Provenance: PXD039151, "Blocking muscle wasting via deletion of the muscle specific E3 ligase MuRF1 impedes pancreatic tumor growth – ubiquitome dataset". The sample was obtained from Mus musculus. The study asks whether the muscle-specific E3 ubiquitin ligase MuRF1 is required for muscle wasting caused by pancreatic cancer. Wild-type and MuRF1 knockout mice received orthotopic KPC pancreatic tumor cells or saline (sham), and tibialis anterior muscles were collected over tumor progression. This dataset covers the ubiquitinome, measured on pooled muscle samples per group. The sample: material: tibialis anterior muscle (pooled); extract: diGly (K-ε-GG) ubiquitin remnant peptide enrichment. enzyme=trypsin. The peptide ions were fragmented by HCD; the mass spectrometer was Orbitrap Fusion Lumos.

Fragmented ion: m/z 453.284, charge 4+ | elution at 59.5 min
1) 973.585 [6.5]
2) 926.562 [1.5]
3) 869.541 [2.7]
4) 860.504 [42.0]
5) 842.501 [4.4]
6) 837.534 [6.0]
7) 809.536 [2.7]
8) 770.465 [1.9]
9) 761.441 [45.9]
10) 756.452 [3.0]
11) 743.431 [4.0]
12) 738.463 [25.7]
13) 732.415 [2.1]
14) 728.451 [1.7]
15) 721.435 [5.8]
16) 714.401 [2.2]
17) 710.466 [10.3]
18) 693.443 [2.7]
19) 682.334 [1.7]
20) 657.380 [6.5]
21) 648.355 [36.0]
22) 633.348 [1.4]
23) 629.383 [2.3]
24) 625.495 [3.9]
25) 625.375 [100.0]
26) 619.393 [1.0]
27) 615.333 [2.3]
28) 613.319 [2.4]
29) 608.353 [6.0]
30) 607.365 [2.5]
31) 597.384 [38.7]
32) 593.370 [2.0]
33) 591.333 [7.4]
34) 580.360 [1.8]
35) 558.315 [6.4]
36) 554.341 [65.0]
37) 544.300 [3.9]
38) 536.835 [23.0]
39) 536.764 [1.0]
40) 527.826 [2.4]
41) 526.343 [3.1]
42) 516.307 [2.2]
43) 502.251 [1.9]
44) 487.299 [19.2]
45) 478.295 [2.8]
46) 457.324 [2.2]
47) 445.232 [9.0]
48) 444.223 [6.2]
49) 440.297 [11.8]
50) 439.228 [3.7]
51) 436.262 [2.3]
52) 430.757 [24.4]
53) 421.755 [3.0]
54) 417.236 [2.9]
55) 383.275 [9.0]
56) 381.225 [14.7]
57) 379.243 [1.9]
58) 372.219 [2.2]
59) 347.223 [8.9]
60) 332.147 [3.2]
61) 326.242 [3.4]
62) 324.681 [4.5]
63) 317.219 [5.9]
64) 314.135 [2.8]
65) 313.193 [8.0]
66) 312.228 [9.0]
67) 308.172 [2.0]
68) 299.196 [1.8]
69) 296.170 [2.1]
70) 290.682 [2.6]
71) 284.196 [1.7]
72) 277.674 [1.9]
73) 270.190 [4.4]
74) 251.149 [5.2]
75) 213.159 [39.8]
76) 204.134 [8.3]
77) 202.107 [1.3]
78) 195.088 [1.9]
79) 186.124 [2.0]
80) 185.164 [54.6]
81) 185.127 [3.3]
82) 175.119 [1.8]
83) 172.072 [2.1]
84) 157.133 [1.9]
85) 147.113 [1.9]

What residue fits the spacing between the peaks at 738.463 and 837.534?
It works out to 99.071, which fits valine (V) (residue mass 99.068).

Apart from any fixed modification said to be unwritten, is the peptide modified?
The answer is no.

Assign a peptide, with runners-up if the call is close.
#1 RLLGNAIVIVLGHHLGK	near certain

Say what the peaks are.
| m/z | ion |
|---|---|
| 625.38 | b6 |
| 554.34 | b5 |
| 185.16 | int. IV-CO |
| 761.44 | y7 |
| 860.50 | y8 |
| 213.16 | int. IV |
| 597.38 | a6 |
| 648.36 | y6 |
| 738.46 | b7 |
| 430.76 | y8^2 |
| 536.84 | y10^2 |
| 487.30 | y9^2 |
| 381.23 | y7^2 |
| 440.30 | b4 |
| 710.47 | a7 |
| 312.23 | int. VIV |
| 383.28 | b3 |
| 445.23 | int. LGHH |
| 204.13 | y2 |
| 313.19 | b6^2 |
| 591.33 | y5 |
| 973.59 | y9 |
| 837.53 | b8 |
| 608.35 | b6-NH3 |
| 317.22 | y3 |
| 721.44 | b7-NH3 |
| 251.15 | int. HL |
| 324.68 | y6^2 |
| 270.19 | b2 |
| 326.24 | int. IVI |
| 185.13 | int. AI |
| 332.15 | int. GHH |
| 526.34 | a5 |
| 809.54 | a8 |
| 607.37 | b6-H2O |
| 172.07 | int. GN |
| 296.17 | y5^2 |
| 186.12 | y2-H2O |
| 308.17 | int. LGH |
| 593.37 | y11^2 |
| 277.67 | b5^2 |
| 147.11 | y1 |
| 195.09 | int. GH |
| 157.13 | int. AI-CO |
| 284.20 | int. LLG |

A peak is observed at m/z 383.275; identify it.
What appears at m/z 383.275 is b3, namely the first 3 residues (RLL), charge 1+.

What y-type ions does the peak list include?
y1, y2, y3, y5, y6, y7, y8, y9, y10 and y11.

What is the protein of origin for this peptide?
Hemoglobin subunit beta-2 (Hbb-b2, P02089), residues 105 to 121 (shared; other genes: 1).